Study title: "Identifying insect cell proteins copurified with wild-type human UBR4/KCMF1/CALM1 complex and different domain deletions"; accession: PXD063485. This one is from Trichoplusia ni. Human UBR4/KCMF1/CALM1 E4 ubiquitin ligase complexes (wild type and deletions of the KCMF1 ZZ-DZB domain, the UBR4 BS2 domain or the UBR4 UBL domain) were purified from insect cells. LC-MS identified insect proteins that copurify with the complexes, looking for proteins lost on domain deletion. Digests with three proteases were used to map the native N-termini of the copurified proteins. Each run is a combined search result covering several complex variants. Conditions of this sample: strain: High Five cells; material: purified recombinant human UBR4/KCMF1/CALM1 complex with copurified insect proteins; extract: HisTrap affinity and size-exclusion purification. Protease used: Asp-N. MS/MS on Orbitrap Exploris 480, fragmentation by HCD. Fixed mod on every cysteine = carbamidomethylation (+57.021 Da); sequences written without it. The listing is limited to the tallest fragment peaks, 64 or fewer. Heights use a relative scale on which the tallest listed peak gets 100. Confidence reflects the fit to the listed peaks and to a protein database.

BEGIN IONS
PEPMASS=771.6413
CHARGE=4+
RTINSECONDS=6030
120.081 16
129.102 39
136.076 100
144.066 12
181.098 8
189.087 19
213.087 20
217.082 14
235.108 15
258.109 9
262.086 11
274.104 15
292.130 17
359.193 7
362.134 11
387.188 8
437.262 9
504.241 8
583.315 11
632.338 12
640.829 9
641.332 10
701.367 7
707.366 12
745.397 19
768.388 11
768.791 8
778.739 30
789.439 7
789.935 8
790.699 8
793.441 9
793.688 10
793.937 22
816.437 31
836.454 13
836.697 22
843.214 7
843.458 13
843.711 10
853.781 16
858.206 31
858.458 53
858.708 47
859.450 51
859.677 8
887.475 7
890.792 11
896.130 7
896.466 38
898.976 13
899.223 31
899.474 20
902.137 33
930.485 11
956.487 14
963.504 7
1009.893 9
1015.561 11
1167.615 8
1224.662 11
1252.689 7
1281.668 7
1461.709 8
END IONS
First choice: DTYQELTLARQQLQDDYEKLKREEA
How sure: 90%
Modifications: none
Precursor mass error: +5.0 ppm
Cleavages seen: 11 of 24
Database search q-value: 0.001
Source protein: Kinesin-like protein (LOC113504608, A0A7E5WR31)
Location: 738-762
Measured neutral mass: 3082.536 Da
Order not shown by the fragments: D1-T2, T7-L8, A9-D15, Y17-E18, K19-L20, R22-A25
Peak labels:
mz,ion
504.241,y4
632.338,y5 +K
437.262,y7^2+ +KL
583.315,y9^2+ +YE
640.829,y10^2+ +D
707.366,y17^3+
1167.615,y19^2+ +TL
778.739,y19^3+
816.437,y20^3+ +L
859.450,y21^3+ +E
902.137,y22^3+ +Q
956.487,y23^3+ +Y
217.082,b2 +DT
362.134,b3-H2O
189.087,a2
136.076,Y immonium
641.332,y10^2+ 13C